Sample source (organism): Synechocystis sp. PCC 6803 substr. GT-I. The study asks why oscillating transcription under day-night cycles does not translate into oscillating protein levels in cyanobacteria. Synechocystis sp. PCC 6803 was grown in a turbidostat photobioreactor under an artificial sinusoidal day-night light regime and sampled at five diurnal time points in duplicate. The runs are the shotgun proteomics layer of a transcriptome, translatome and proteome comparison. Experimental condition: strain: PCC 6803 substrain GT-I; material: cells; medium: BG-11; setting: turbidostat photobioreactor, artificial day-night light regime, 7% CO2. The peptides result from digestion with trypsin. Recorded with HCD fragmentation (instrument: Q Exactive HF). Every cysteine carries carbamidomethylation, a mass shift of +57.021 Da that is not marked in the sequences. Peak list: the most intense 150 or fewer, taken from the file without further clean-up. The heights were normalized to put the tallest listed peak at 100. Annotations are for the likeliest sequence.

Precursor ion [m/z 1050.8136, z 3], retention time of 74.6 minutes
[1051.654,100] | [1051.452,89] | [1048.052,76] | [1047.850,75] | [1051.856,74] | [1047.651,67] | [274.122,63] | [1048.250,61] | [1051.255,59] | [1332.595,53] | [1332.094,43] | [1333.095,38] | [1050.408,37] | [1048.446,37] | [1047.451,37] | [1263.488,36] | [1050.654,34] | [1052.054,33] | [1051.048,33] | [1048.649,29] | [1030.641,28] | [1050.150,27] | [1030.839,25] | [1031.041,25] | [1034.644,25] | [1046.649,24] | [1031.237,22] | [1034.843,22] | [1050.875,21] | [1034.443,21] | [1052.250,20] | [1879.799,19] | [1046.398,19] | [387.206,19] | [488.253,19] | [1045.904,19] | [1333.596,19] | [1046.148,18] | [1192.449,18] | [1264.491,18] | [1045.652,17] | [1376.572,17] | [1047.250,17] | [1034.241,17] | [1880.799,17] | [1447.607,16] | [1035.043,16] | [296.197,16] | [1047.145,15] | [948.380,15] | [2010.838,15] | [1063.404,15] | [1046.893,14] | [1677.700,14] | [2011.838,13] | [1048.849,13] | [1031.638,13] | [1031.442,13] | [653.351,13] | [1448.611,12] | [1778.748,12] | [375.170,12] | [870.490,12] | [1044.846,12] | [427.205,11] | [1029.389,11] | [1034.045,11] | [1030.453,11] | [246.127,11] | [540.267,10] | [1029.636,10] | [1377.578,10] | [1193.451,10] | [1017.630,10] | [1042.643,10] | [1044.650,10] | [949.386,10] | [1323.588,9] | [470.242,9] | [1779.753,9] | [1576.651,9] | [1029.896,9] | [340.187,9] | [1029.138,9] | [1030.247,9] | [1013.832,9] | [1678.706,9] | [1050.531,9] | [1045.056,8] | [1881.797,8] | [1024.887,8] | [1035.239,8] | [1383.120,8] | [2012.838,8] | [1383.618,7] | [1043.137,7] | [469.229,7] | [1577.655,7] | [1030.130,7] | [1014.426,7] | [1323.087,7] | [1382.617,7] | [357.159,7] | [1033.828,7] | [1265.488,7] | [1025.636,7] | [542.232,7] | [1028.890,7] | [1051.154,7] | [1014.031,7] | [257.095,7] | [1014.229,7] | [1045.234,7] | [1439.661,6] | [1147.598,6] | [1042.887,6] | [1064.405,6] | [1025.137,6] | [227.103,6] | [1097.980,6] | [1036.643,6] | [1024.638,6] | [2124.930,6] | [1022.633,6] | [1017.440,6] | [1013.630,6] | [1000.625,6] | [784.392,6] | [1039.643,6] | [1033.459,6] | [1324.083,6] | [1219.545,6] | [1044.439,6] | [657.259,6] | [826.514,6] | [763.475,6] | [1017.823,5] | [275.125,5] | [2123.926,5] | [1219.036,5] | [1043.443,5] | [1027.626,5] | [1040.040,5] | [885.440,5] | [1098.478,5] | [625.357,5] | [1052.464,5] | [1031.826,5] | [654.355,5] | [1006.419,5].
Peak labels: {"427.205": "y3", "542.232": "y4", "657.259": "y5", "948.380": "y7", "1063.404": "y8", "1192.449": "y9", "1263.488": "y10", "1376.572": "y11", "1447.607": "y12", "1576.651": "y13", "1677.700": "y14", "1778.748": "y15", "1879.799": "y16", "2010.838": "y17", "2123.926": "y18", "1097.980": "y19++", "1219.036": "y21++", "1332.094": "y23++", "1382.617": "y24++", "274.122": "b2", "387.206": "b3", "488.253": "b4", "1323.087": "y23-H2O++", "470.242": "b4-H2O", "246.127": "a2", "340.187": "internal PEL", "357.159": "internal CLT-H2O", "375.170": "internal CLT", "469.229": "internal PELE", "540.267": "internal PELEA", "653.351": "internal PELEAL", "275.125": "b2 isotope", "654.355": "internal PELEAL isotope", "949.386": "y7 isotope", "1064.405": "y8 isotope", "1098.478": "y19++ isotope", "1193.451": "y9 isotope", "1219.545": "y21++ isotope", "1264.491": "y10 isotope", "1265.488": "y10 2nd isotope", "1323.588": "y23-H2O++ isotope", "1324.083": "y23-H2O++ 2nd isotope", "1332.595": "y23++ isotope", "1333.095": "y23++ 2nd isotope", "1333.596": "y23++ 3rd isotope", "1377.578": "y11 isotope", "1383.120": "y24++ isotope", "1383.618": "y24++ 2nd isotope", "1448.611": "y12 isotope", "1577.655": "y13 isotope", "1678.706": "y14 isotope", "1779.753": "y15 isotope", "1880.799": "y16 isotope", "1881.797": "y16 2nd isotope", "2011.838": "y17 isotope", "2012.838": "y17 2nd isotope", "2124.930": "y18 isotope"}
Candidate sequences: {"LCLTPELEALMTTTEALAEDYQDDHDR": "99%"}
Formula: C132H208N34O51S2; Calculated monoisotopic mass: 3149.4169 Da; Matched intensity: 31%; Bonds covered: 20 of 26; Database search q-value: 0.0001; Protein: Slr0443 protein (slr0443, P74379); Position in protein: 25-51; Protein's organism: Synechocystis sp.